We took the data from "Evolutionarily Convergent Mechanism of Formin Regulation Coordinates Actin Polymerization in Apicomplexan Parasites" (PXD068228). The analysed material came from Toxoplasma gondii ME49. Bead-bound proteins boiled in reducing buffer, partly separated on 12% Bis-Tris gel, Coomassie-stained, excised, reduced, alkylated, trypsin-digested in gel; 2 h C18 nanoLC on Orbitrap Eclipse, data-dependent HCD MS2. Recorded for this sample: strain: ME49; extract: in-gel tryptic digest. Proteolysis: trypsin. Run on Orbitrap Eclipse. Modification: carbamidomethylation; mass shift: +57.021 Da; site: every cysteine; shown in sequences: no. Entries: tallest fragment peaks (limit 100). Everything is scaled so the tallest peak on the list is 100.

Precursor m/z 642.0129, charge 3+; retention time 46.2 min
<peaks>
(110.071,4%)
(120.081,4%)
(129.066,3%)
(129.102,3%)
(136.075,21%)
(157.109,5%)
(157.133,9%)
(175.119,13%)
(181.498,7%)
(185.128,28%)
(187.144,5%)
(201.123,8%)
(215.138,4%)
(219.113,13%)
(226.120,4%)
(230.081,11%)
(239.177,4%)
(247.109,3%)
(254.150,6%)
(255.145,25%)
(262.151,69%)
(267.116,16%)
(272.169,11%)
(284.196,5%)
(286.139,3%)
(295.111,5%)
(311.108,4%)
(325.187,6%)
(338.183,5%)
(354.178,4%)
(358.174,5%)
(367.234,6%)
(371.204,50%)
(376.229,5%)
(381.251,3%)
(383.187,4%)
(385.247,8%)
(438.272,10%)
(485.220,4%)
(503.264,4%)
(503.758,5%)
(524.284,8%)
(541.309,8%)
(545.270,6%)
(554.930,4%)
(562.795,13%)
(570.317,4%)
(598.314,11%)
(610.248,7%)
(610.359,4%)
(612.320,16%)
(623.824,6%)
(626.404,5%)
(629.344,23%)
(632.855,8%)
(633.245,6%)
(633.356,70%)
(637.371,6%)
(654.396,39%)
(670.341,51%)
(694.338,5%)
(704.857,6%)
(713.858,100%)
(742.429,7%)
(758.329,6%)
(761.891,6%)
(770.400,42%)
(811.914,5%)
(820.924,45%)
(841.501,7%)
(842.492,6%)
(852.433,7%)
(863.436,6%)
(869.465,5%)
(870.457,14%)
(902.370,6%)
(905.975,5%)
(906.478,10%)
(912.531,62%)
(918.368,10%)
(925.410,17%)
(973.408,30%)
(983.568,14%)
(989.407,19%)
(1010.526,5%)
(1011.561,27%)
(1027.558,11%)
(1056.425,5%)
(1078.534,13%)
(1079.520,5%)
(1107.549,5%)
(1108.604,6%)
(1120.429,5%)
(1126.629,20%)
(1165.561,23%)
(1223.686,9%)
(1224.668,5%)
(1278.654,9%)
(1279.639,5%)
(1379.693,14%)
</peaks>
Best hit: IAVTLSGSAPSAPARPADSR [near certain]
Error: -0.3 ppm
Backbone bonds with an ion: 12 of 19
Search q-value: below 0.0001
Protein match: General transcription factor TFIIB (TFIIB, A0A125YL74)
Position in protein: 9-28
Species: Toxoplasma gondii
Measured neutral mass: 1923.017 Da
Peak labels:
175.119 → y1
262.151 → y2
545.270 → y5
869.465 → y8
562.795 → y11++
598.314 → y12++
670.341 → y14++
713.858 → y15++
770.400 → y16++
820.924 → y17++
870.457 → y18++
905.975 → y19++
185.128 → b2
284.196 → b3
385.247 → b4
157.109 → y1-H2O
852.433 → y8-NH3
1107.549 → y11-NH3
704.857 → y15-H2O++
761.891 → y16-NH3++
811.914 → y17-H2O++
367.234 → b4-H2O
157.133 → a2
906.478 → y19++ isotope